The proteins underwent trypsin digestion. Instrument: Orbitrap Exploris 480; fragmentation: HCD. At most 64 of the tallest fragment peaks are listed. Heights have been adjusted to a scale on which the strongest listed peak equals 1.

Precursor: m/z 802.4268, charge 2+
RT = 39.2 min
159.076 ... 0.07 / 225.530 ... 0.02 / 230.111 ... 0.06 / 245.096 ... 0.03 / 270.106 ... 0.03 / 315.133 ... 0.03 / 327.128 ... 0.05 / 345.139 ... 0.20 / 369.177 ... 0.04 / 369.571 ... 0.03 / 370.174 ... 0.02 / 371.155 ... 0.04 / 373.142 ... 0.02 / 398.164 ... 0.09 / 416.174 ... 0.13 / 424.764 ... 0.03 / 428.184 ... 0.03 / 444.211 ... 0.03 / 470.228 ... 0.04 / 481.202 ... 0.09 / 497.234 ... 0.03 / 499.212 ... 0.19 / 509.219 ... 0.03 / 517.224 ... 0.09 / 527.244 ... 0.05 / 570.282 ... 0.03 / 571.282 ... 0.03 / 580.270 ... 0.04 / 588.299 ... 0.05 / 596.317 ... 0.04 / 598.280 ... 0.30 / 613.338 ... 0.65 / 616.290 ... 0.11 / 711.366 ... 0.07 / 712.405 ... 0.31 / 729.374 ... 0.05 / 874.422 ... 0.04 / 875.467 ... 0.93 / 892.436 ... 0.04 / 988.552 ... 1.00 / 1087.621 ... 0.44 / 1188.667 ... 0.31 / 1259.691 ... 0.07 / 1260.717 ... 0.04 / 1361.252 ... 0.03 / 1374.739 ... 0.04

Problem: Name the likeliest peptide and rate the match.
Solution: {"TGADATVIYVPAAGAAR": "confident, 99%"}

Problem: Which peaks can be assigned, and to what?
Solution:
b2 159.076
b3 230.111
b4-H2O 327.128
b4 345.139
b5-H2O 398.164
b5 416.174
b6-H2O 499.212
b6 517.224
a7 588.299
y7-NH3 596.317
b7-H2O 598.280
y7 613.338
b7 616.290
b8-H2O 711.366
y8 712.405
b8 729.374
b9-H2O 874.422
y9 875.467
b9 892.436
y10 988.552
y11 1087.621
y12 1188.667
y14 1374.739

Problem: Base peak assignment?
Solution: The peak at m/z 988.552 belongs to y10, i.e. the last 10 residues (IYVPAAGAAR), charge 1+.

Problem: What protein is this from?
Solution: Succinate--CoA ligase [ADP/GDP-forming] subunit alpha, mitochondrial (sucl-2, O02642), residues 90 to 106.

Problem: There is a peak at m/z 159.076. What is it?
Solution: The signal at m/z 159.076 is annotated b2: the first 2 residues (TG), charge 1+.